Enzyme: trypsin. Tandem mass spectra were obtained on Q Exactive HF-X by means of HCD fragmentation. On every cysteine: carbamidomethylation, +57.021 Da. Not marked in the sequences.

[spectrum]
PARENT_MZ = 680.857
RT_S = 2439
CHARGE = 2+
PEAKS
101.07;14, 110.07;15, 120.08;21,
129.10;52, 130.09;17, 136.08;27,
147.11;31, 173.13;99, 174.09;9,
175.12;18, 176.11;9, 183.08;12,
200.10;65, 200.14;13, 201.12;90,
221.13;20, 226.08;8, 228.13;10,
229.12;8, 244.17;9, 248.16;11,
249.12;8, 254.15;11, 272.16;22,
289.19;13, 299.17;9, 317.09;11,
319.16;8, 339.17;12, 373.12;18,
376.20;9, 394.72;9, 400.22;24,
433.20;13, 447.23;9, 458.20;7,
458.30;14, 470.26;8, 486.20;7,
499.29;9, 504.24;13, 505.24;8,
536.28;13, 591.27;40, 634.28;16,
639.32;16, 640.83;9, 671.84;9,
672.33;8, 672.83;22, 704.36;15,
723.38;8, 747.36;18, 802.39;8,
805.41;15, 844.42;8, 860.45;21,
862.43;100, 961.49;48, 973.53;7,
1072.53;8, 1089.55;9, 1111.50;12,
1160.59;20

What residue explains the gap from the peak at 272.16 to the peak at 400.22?
The spacing of 128.06 matches glutamine (Q), whose residue mass is 128.06.

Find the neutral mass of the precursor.
Take the m/z, subtract 1.00728, multiply what remains by 2, and you get 1359.699 Da.

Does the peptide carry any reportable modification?
No, nothing to report.

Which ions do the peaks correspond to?
101.07 = immonium Q, 129.10 = y_1-H2O, 130.09 = y_1-NH3, 147.11 = y_1, 173.13 = a_2, 200.10 = int AQ, 201.12 = b_2, 228.13 = int QV, 244.17 = a_3, 254.15 = b_3-H2O, 272.16 = b_3, 299.17 = int AQV, 319.16 = y_3, 400.22 = b_4, 433.20 = y_4, 499.29 = b_5, 504.24 = y_5, 536.28 = y_11-H2O²⁺, 591.27 = y_6, 704.36 = y_7, 805.41 = y_8, 844.42 = y_9-H2O, 862.43 = y_9, 961.49 = y_10, 1072.53 = y_11-NH3, 1089.55 = y_11, 1160.59 = y_12

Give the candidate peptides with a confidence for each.
SIAQVGTISANGDK - 99%
Further peaks fit a co-eluting peptide: QNM(+15.99)ILIEENSR (2+), giving 175.12 = y_1, 376.20 = y_3, 505.24 = y_4, 634.28 = y_5, 747.36 = y_6, 860.45 = y_7, 973.53 = y_8